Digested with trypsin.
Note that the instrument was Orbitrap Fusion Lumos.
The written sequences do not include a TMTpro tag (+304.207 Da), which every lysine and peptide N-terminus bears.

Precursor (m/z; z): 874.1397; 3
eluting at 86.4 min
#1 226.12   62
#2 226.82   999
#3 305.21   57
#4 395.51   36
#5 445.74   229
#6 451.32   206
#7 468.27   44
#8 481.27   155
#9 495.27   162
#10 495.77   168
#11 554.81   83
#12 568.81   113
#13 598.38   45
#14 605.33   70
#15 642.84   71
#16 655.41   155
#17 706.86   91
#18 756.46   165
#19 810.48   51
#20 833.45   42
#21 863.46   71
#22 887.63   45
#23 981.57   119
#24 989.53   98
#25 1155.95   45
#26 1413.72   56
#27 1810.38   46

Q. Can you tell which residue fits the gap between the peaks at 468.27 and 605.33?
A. The two peaks differ by 137.06; this matches histidine (H), residue mass 137.06.

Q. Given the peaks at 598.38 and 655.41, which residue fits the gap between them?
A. The difference is 57.03, which corresponds to glycine (G), residue mass 57.02.

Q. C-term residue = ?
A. Lysine, K.

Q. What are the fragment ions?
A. {"226.12": "int. PQ", "305.21": "whole tag", "445.74": "b5++", "451.32": "y1", "468.27": "b1", "495.27": "b6++", "495.77": "b6++ 13C", "568.81": "b7++", "598.38": "y2", "605.33": "b2", "655.41": "y3", "706.86": "b9++", "756.46": "y4", "833.45": "b4", "981.57": "y6", "989.53": "b6"}

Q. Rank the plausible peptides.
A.
- YHLN(+0.98)GVFFELNPQTGFK (good)

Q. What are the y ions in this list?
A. y1, y2, y3, y4 and y6.

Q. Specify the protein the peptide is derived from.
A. Beta sliding clamp (dnaN, Q6MRS0), residues 152 to 168.

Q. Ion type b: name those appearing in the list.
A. b1, b2, b4, b5, b6, b7 and b9.

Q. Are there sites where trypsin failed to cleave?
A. Zero missed sites.